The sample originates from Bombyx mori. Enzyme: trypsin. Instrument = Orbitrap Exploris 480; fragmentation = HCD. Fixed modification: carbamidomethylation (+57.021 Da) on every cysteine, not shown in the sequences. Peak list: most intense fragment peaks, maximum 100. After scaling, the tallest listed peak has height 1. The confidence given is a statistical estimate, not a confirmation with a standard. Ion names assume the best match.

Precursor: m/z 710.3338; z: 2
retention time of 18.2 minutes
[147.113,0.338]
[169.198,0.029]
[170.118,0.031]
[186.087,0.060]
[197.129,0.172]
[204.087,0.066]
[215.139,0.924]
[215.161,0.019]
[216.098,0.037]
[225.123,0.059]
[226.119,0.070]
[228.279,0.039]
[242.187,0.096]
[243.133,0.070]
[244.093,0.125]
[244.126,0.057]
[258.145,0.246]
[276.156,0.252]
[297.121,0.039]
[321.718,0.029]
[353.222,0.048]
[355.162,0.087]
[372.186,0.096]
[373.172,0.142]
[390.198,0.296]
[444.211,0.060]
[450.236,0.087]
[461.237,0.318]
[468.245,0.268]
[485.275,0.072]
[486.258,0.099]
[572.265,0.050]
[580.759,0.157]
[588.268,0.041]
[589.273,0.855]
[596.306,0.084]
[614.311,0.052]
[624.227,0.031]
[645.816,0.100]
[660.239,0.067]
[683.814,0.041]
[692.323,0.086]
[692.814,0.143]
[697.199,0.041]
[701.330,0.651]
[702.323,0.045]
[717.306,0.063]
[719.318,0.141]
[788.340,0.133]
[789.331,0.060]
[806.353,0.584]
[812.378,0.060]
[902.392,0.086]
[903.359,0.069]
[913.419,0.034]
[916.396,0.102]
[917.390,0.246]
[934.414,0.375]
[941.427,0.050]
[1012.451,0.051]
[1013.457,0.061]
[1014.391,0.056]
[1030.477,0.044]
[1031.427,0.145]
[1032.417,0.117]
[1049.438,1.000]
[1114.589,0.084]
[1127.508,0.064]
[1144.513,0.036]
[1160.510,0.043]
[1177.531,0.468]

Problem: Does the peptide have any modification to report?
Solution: No, none to report.

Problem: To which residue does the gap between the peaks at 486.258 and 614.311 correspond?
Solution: They sit 128.053 apart, and that matches glutamine (Q) (residue mass 128.059).

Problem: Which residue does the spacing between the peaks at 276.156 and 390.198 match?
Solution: The residue mass of asparagine (N) is 114.043, which matches the gap of 114.042.

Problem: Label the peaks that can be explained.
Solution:
147.113  y1 +K
276.156  y2 +E
390.198  y3 +N
461.237  y4 +A
719.318  y6 +EE
806.353  y7 +S
934.414  y8 +Q
1049.438  y9 +D
1177.531  y10 +K
589.273  y10++
645.816  y11++ +I
243.133  b2 +EI
486.258  b4 +KD
614.311  b5 +Q
1030.477  b9
1144.513  b10 +N
258.145  y2-H2O
372.186  y3-H2O
373.172  y3-NH3
444.211  y4-NH3
572.265  y5-H2O
788.340  y7-H2O
789.331  y7-NH3
916.396  y8-H2O
917.390  y8-NH3
1031.427  y9-H2O
1032.417  y9-NH3
1160.510  y10-NH3
580.759  y10-NH3++
225.123  b2-H2O
353.222  b3-H2O
468.245  b4-H2O
596.306  b5-H2O
812.378  b7-H2O
941.427  b8-H2O
1012.451  b9-H2O
1013.457  b9-NH3
215.139  a2
701.330  parent-H2O++
186.087  int AN
216.098  int QS
242.187  int IK
244.093  int DQ
485.275  int IKDQ

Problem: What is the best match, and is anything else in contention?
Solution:
#1 EIKDQSEEANEK - very high, 99%

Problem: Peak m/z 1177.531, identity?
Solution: The annotation at m/z 1177.531 is y10, which stands for the last 10 residues (KDQSEEANEK), charge 1+.

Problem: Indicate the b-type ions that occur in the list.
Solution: b2, b4, b5, b9 and b10.

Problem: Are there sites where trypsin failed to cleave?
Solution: No cut occurred after K3, so the count is 1.

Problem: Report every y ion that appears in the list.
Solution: y1, y2, y3, y4, y6, y7, y8, y9, y10 and y11.